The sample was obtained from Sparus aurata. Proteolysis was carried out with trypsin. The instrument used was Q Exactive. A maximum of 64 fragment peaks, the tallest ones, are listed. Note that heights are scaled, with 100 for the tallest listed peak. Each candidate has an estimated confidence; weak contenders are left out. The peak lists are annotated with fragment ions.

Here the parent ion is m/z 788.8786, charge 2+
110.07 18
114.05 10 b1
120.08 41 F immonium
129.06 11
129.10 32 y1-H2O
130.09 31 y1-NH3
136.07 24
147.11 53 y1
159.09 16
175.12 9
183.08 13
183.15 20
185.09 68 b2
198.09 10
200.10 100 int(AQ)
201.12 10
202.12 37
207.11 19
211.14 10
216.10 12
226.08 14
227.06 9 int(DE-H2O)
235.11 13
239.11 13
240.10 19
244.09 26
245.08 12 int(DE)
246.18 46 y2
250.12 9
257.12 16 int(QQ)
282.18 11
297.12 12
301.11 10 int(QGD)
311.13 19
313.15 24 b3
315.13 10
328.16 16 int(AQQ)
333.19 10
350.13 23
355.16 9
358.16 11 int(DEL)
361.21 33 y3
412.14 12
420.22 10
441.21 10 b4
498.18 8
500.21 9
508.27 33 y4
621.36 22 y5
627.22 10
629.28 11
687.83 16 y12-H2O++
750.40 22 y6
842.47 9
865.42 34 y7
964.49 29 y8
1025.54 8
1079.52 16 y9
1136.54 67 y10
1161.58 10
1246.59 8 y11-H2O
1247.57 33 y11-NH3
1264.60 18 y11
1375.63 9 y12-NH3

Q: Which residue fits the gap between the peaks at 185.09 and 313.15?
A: Delta = 128.06; match: glutamine (Q) (residue mass 128.06).

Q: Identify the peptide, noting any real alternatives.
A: [+42.0106]-AAQQGDVDELFDVK (99%)

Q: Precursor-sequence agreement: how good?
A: The m/z calculates to 788.8781, so the error is +0.6 ppm.

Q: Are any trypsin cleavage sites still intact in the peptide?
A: None.

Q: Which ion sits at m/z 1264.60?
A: The signal at m/z 1264.60 corresponds to y11, namely the last 11 residues (QGDVDELFDVK), charge 1+.

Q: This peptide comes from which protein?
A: Coatomer subunit epsilon (COPE, A0A671YRG1), residues 2 to 15.